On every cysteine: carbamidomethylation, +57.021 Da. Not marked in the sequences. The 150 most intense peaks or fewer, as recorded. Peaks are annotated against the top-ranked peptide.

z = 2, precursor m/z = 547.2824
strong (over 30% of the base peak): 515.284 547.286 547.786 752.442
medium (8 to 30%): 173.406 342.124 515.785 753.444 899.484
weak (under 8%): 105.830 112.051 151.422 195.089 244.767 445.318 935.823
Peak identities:
752.442 → y7
899.484 → y8 +M[Oxidation]
195.089 → b2 +HG
342.124 → b3 +M[Oxidation]
515.284 → p-CH4SO++
547.286 → p++
515.785 → p-CH4SO++ 13C
547.786 → p++ 13C
753.444 → y7 13C
First choice: HGM[Oxidation]PPGVNLR, 60%; else something unlisted, 40%
Neutral mass: 1092.550 Da

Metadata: Sample species: Ferrimicrobium acidiphilum DSM 19497. Experimental condition: strain: DSM 19497; material: cells. The protease here was trypsin. Which instrument and fragmentation? Orbitrap Fusion and HCD.